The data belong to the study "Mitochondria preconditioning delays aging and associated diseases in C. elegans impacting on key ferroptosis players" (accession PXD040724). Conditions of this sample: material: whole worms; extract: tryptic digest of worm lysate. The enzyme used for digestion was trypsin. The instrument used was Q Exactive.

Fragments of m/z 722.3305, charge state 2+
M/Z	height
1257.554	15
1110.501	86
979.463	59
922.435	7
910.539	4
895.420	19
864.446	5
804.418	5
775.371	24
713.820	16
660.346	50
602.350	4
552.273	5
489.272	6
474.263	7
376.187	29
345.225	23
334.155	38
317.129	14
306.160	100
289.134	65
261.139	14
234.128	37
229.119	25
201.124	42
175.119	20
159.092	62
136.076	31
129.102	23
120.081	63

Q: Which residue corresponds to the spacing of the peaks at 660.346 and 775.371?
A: It works out to 115.025, which fits aspartate (D) (residue mass 115.027).

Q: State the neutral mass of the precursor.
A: 1442.646 Da; that is (m/z − 1.00728) times 2.

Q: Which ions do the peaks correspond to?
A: 175.119 y1+ +R | 345.225 y3+ +GL | 474.263 y4+ +E | 660.346 y5+ +W | 775.371 y6+ +D | 922.435 y7+ +F | 979.463 y8+ +G | 1110.501 y9+ +M | 334.155 b2+ +WF | 306.160 a2+ | 713.820 p-NH3++ | 120.081 immonium F | 159.092 immonium W

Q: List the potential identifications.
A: WFMGFDWEGLR (confidence 0.99)
Probable co-eluting peptide: DIFLIVNGLANVGSQANYQK [z=3] - 229.119 b2+ | 376.187 b3+ | 489.272 b4+ | 552.273 y4+ | 602.350 b5+ | 895.420 y8+